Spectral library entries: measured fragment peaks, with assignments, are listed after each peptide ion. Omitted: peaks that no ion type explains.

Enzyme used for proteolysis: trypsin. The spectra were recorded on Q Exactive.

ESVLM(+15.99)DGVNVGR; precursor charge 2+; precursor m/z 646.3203
175.12	12	y1
187.11	12	int. SV
199.07	12	b2-H2O
217.08	3	b2
232.14	20	y2
298.14	31	b3-H2O
316.15	14	b3
411.22	8	b4-H2O
432.20	12	y8++
445.25	16	y4
488.75	10	y9++
601.34	31	y6
716.37	100	y7
799.40	30	y8-CH4SO
863.40	46	y8
912.49	3	y9-CH4SO
976.49	20	y9
Probability correct: 99%

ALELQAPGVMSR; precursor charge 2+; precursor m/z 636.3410
157.13	37	a2
175.12	19	y1
185.13	54	b2
215.14	8	int. LE-CO
242.15	4	int. LQ
243.13	7	int. LE
262.15	24	y2
314.17	46	b3
646.33	100	y6
717.37	54	y7
845.43	28	y8
958.51	7	y9
Probability correct: 99%

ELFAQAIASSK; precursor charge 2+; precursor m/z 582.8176
191.12	4	int. FA-CO
215.14	100	a2
219.11	4	int. FA
225.12	9	b2-H2O
234.14	4	y2
243.13	36	b2
321.17	22	y3
372.19	40	b3-H2O
392.21	43	y4
505.29	25	y5
576.33	57	y6
687.36	19	y7-NH3
704.39	44	y7
775.42	65	y8
922.49	54	y9
Probability correct: 99%

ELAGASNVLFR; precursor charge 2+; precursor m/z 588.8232
175.12	20	y1
215.14	99	a2
225.12	7	b2-H2O
243.13	29	b2
296.16	26	b3-H2O
322.18	14	y2
353.18	26	b4-H2O
435.27	30	y3
534.34	3	y4
648.38	19	y5
735.41	72	y6
806.45	16	y7
863.47	78	y8
934.50	100	y9
Probability correct: 99%